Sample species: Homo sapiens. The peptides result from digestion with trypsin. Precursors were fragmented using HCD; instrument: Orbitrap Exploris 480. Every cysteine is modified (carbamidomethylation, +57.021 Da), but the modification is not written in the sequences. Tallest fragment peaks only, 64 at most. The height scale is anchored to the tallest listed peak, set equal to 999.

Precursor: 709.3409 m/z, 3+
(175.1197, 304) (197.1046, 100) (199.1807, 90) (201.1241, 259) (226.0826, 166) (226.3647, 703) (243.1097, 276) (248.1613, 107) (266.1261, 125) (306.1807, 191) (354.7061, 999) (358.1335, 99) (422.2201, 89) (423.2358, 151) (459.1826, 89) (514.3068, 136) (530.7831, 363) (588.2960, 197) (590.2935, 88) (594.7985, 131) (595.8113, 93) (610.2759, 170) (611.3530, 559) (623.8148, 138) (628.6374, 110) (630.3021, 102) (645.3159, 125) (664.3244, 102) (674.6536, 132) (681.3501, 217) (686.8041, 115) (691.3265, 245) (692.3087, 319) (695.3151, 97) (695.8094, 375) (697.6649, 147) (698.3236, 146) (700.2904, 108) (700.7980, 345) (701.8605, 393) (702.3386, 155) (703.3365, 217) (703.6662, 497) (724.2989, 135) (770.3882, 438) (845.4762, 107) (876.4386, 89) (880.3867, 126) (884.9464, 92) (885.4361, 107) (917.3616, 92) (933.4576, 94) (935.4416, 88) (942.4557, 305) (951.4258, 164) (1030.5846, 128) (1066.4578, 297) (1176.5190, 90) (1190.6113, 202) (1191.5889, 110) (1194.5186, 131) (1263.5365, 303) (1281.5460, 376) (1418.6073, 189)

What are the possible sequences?
NQDTQHGVAN(deam)GASHPPPLER, probability 0.99

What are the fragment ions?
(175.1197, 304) [y1] (197.1046, 100) [unassigned] (199.1807, 90) [unassigned] (201.1241, 259) [unassigned] (226.0826, 166) [b2-NH3] (226.3647, 703) [unassigned] (243.1097, 276) [b2] (248.1613, 107) [unassigned] (266.1261, 125) [internal QH] (306.1807, 191) [y5^2] (354.7061, 999) [y6^2] (358.1335, 99) [b3] (422.2201, 89) [unassigned] (423.2358, 151) [y7^2] (459.1826, 89) [b4] (514.3068, 136) [unassigned] (530.7831, 363) [y10^2] (588.2960, 197) [y11^2] (590.2935, 88) [y17^3] (594.7985, 131) [unassigned] (595.8113, 93) [unassigned] (610.2759, 170) [unassigned] (611.3530, 559) [y5] (623.8148, 138) [y12^2] (628.6374, 110) [y18^3] (630.3021, 102) [unassigned] (645.3159, 125) [unassigned] (664.3244, 102) [unassigned] (674.6536, 132) [unassigned] (681.3501, 217) [unassigned] (686.8041, 115) [unassigned] (691.3265, 245) [unassigned] (692.3087, 319) [unassigned] (695.3151, 97) [unassigned] (695.8094, 375) [unassigned] (697.6649, 147) [unassigned] (698.3236, 146) [unassigned] (700.2904, 108) [unassigned] (700.7980, 345) [b14-H2O^2] (701.8605, 393) [y14^2] (702.3386, 155) [unassigned] (703.3365, 217) [precursor-H2O^3] (703.6662, 497) [precursor-NH3^3] (724.2989, 135) [b6] (770.3882, 438) [y15^2] (845.4762, 107) [unassigned] (876.4386, 89) [y17-NH3^2] (880.3867, 126) [b8] (884.9464, 92) [y17^2] (885.4361, 107) [unassigned] (917.3616, 92) [unassigned] (933.4576, 94) [y18-H2O^2] (935.4416, 88) [unassigned] (942.4557, 305) [y18^2] (951.4258, 164) [b9] (1030.5846, 128) [unassigned] (1066.4578, 297) [b10] (1176.5190, 90) [unassigned] (1190.6113, 202) [unassigned] (1191.5889, 110) [unassigned] (1194.5186, 131) [b12] (1263.5365, 303) [b13-H2O] (1281.5460, 376) [b13] (1418.6073, 189) [b14]